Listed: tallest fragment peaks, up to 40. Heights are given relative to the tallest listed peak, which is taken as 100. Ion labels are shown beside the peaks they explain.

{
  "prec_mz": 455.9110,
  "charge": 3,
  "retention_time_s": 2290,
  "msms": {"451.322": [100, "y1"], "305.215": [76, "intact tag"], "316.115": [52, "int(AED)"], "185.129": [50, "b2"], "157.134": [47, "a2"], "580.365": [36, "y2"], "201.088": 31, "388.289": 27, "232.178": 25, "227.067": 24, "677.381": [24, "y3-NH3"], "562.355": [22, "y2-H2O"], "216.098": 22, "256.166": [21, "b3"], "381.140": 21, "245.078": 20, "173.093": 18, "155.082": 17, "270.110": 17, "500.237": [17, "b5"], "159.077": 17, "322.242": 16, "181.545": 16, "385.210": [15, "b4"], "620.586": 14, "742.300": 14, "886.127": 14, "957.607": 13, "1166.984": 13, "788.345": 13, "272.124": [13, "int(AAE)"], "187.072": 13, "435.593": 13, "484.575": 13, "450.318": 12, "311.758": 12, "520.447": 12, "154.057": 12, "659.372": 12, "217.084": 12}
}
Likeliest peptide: LAAEDATNEK(tmtpro)
Estimated probability: 99%
Alternative assignments: none
Modified residues: a TMTpro tag on K10; Chemical formula: C51[13C]7H97N13[15N]2O22; Precursor mass error: +0.3 ppm; Share of listed intensity explained: 50%; Protein match: Neurofilament light polypeptide (Nefl, P08551); Protein positions: 148-157; Measured neutral mass: 1364.711 Da

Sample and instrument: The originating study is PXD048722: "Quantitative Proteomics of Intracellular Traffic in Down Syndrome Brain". Sample organism: Mus musculus. Experimental condition: strain: Ts65Dn x B6C3F1 offspring; material: cerebral cortex synaptic fraction; extract: Triton-insoluble synaptic fraction. Proteins were cut into peptides with trypsin. The peptides were measured on Orbitrap Fusion.